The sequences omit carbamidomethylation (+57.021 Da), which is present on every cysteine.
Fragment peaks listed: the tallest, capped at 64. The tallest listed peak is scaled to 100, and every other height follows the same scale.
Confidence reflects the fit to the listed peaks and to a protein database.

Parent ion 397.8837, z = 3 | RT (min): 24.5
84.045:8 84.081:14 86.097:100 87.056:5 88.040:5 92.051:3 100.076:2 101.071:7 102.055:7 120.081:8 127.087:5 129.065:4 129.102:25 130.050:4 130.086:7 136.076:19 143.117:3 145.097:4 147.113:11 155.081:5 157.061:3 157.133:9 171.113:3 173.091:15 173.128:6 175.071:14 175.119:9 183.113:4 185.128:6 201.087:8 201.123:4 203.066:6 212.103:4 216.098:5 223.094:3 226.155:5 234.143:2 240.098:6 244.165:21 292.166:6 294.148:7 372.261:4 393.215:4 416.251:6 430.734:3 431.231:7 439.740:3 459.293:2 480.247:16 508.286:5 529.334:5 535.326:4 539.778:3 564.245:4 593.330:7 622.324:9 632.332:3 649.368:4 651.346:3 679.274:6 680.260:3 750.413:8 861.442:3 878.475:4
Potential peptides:
1. IAEQTNYKPK (confidence 0.99)
Mods: none
Elemental formula: C53H86N14O17
Theoretical neutral mass: 1190.6295 Da
Precursor mass error: -0.2 ppm
Share of listed intensity explained: 64%
Cleavages seen: 9 of 9
Stretches of unproven order: none
Peak annotations: Imm-E-H2O (84.045), Imm-K-NH3 (84.081), Imm-L/I (86.097), Imm-N (87.056), Imm-Q (101.071), Imm-E (102.055), y1-H2O (129.102), y1-NH3 (130.086), Imm-Y (136.076), y1 (147.113), a2 (157.133), int AE-CO (173.091), b2 (185.128), int AE (201.087), int TN (216.098), y2-H2O (226.155), y2 (244.165), int YK (292.166), y3 (372.261), y7-H2O 2+ (430.734), y7-NH3 2+ (431.231), y7 2+ (439.740), y4 (535.326), y9 2+ (539.778), y5-NH3 (632.332), y5 (649.368), y6 (750.413), y7-NH3 (861.442), y7 (878.475)

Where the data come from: Peptides were generated by digestion with trypsin. The mass spectrometer used was Q Exactive, with HCD as the fragmentation method.